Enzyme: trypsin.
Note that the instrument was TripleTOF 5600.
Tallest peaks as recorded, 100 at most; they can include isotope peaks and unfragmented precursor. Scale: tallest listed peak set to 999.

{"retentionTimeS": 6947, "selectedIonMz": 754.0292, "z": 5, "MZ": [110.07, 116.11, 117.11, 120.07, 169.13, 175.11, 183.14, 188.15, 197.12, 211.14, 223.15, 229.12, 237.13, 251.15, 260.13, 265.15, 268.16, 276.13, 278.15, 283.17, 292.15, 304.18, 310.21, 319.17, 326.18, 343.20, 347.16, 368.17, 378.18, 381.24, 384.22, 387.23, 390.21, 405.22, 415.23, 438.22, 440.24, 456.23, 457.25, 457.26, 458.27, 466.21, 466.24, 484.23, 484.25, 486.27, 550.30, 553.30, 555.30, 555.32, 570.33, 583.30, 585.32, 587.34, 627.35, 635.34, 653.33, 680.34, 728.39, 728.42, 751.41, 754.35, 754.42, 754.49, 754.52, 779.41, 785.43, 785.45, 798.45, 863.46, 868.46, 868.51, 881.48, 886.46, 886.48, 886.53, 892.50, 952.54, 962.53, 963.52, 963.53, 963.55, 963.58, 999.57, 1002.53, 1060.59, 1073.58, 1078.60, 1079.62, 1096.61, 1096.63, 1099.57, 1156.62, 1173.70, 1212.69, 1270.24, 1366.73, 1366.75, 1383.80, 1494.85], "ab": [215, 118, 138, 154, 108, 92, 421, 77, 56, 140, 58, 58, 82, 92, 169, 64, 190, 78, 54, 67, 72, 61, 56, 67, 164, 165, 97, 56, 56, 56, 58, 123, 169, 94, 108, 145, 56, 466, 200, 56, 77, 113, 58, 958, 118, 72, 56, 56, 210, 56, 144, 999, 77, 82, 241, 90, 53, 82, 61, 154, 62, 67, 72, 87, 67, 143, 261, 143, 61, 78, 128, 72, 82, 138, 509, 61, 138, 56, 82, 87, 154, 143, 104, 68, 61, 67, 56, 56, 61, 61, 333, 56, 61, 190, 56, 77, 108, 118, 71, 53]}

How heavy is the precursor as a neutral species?
Neutral mass = 5 × (m/z − 1.00728) = 3765.110 Da.

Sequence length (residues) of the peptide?
35 residues.

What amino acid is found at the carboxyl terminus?
R = arginine.

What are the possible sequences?
[iTRAQ4plex]-DSHVPVLAPLPIGFAVFMVHLATIPITGTGINPAR
Chance of being right: 0.99

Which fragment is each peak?
m/z 343.20: y3
m/z 457.25: y4
m/z 570.33: y5
m/z 627.35: y6
m/z 728.42: y7
m/z 785.43: y8
m/z 886.48: y9
m/z 999.57: y10
m/z 1096.61: y11
m/z 1494.85: y15
m/z 260.13: b1
m/z 347.16: b2
m/z 484.23: b3
m/z 583.30: b4
m/z 292.15: b4++
m/z 680.34: b5
m/z 779.41: b6
m/z 390.21: b6++
m/z 892.50: b7
m/z 963.53: b8
m/z 1060.59: b9
m/z 1173.70: b10
m/z 587.34: b10++
m/z 1383.80: b12
m/z 326.18: y3-NH3
m/z 553.30: y5-NH3
m/z 384.22: y8-H2O++
m/z 868.46: y9-H2O
m/z 1078.60: y11-H2O
m/z 466.21: b3-H2O
m/z 785.45: b14-H2O++
m/z 319.17: a2
m/z 456.23: a3
m/z 555.30: a4
m/z 251.15: internal HL
m/z 268.16: internal PIG
m/z 368.17: internal MVH
m/z 378.18: internal VFM
m/z 415.23: internal PIGF
m/z 486.27: internal PIGFA
m/z 116.11: tag reporter
m/z 117.11: tag reporter